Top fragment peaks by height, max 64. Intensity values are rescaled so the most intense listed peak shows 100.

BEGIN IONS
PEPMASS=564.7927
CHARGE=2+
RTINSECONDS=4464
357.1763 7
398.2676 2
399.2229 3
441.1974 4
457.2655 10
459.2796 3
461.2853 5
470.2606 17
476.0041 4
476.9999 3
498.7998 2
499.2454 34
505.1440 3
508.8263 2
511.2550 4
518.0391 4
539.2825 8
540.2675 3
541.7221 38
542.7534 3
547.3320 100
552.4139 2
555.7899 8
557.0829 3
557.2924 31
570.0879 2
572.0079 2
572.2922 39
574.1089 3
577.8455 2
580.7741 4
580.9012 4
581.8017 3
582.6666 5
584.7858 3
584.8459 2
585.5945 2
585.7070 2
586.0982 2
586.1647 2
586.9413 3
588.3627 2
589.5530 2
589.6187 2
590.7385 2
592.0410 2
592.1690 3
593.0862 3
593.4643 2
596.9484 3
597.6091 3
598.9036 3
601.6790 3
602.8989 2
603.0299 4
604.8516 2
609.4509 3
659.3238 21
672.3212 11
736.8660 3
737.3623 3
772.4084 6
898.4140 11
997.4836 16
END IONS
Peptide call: NEILSDPEVL (confidence 0.99)
Elemental formula: C49H81N11O19; Precursor error: -0.2 ppm; Intensity explained: 38%; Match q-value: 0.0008; Protein match: Hsc70-interacting protein (ST13, P50502); Residues: 314-323; Measured neutral mass: 1127.571 Da; Residues the ladder does not order: N1-I3, P7-E8
Annotated peaks:
m/z 457.2655: y4+
m/z 572.2922: y5+
m/z 659.3238: y6+
m/z 772.4084: y7+
m/z 357.1763: b3+
m/z 470.2606: b4+
m/z 557.2924: b5+
m/z 672.3212: b6+
m/z 898.4140: b8+
m/z 997.4836: b9+
m/z 539.2825: b5-H2O+
m/z 540.2675: b5-NH3+
m/z 555.7899: p-H2O++
m/z 441.1974: DPEV internal

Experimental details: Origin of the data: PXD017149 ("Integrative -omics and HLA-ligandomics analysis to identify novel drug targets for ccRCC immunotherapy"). organism=Homo sapiens. Note that the peptides were measured with no protease digestion. Mass spectrometer LTQ Orbitrap, fragmentation CID.